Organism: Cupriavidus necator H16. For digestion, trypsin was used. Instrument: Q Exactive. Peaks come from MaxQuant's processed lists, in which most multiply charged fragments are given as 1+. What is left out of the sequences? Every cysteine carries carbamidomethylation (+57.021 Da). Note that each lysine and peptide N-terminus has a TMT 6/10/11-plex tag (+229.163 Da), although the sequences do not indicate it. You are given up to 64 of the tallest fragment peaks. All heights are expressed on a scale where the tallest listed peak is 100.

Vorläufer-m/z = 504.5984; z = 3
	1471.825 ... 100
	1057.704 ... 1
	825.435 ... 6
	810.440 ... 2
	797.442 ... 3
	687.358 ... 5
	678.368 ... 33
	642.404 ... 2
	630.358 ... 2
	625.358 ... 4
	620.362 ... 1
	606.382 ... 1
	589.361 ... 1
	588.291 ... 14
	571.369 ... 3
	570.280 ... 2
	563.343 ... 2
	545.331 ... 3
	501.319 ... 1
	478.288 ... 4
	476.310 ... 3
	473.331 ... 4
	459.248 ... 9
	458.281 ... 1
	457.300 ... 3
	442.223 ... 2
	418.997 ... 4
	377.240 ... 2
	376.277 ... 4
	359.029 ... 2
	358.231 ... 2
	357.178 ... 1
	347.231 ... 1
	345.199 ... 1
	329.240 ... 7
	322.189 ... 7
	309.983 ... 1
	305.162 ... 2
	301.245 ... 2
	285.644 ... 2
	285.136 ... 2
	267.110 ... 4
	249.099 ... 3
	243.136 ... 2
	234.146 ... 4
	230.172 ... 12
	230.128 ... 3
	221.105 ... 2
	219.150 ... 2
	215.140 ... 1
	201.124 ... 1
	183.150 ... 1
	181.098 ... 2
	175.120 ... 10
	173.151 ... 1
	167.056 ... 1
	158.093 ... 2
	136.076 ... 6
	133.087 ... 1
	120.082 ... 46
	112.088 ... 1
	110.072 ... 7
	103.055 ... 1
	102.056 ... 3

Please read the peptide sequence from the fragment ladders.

The 3+ precursor ion, m/z 504.5984, has neutral mass 1510.773 Da.

y ladder, read from the C-terminal end, beginning with water plus a proton (19.018):
y1 175.120: +156.102 = R
y2 322.189: +147.069 = F
y3 459.248: +137.059 = H
y4 588.291: +129.043 = E
y5 687.358: +99.067 = V
Going from the last y ion to the whole peptide (MH+): 824.42 = an open gap

b series, N-terminal end first, starting from the mass of a proton (1.007):
b1 329.240: +328.233 = V with the terminal +229.16
b2 476.310: +147.070 = F
b3 563.343: +87.033 = S
b4 678.368: +115.025 = D
b5 825.435: +147.067 = F

Spectrum assigned to VFSDFVEHFR (calc. 1510.777 Da).

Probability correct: 0.99
Peak annotations: 102.06 [immonium E], 110.07 [immonium H], 112.09 [immonium R-17], 120.08 [immonium F], 158.09 [y_1-17], 175.12 [y_1], 230.13 [y_3^2], 230.17 [cleaved tag], 249.10 [int. EH-18], 267.11 [int. EH], 285.14 [int. HF], 285.64 [y_4-18^2], 301.25 [a_1], 305.16 [y_2-17], 322.19 [y_2], 329.24 [b_1], 442.22 [y_3-17], 459.25 [y_3], 476.31 [b_2], 545.33 [b_3-18], 563.34 [b_3], 570.28 [y_4-18], 588.29 [y_4], 678.37 [b_4], 687.36 [y_5], 797.44 [a_5], 825.44 [b_5]